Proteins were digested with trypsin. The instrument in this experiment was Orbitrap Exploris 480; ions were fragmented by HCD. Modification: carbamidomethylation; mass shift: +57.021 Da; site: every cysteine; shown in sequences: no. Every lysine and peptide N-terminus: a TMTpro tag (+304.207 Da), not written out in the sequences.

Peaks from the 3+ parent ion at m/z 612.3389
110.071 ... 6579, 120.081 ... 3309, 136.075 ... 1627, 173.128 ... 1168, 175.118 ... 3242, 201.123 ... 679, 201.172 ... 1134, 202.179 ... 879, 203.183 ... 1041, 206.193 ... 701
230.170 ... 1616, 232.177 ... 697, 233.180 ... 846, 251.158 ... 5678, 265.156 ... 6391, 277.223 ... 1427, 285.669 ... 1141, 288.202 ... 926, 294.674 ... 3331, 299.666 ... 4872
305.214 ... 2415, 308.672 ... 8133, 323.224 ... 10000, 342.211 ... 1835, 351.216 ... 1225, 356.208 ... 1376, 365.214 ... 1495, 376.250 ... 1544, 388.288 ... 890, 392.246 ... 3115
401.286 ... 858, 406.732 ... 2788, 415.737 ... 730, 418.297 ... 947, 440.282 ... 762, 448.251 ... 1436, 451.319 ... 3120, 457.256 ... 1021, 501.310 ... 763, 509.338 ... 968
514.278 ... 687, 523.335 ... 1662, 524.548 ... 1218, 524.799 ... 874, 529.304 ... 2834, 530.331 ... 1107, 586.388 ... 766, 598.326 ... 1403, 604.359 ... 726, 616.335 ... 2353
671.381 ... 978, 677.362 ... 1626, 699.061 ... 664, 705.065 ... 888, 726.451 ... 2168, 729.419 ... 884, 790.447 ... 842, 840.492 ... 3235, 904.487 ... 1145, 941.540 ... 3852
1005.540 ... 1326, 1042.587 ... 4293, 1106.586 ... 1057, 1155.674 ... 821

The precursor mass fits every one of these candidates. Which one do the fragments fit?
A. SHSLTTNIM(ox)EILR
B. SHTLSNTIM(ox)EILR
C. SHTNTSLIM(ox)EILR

Choose A, SHSLTTNIM(ox)EILR. Series b and y, matched ions: 17 for A, 11 for B and 9 for C.

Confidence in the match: confident, 99%
Ion assignments: 110.071 = imm. H; 173.128 = int. SL-CO; 175.118 = y1; 201.123 = int. SL; 265.156 = b2^2; 288.202 = y2; 299.666 = b3-H2O^2; 305.214 = tag ion; 308.672 = b3^2; 356.208 = b4-H2O^2; 365.214 = b4^2; 392.246 = b1; 401.286 = y3; 406.732 = b5-H2O^2; 415.737 = b5^2; 457.256 = b6-H2O^2; 501.310 = a2; 514.278 = b7-H2O^2; 529.304 = b2; 530.331 = y4; 598.326 = b3-H2O; 616.335 = b3; 677.362 = y5; 726.451 = y6-CH4SO; 729.419 = b4; 790.447 = y6; 840.492 = y7-CH4SO; 904.487 = y7; 941.540 = y8-CH4SO; 1005.540 = y8; 1042.587 = y9-CH4SO; 1106.586 = y9; 1155.674 = y10-CH4SO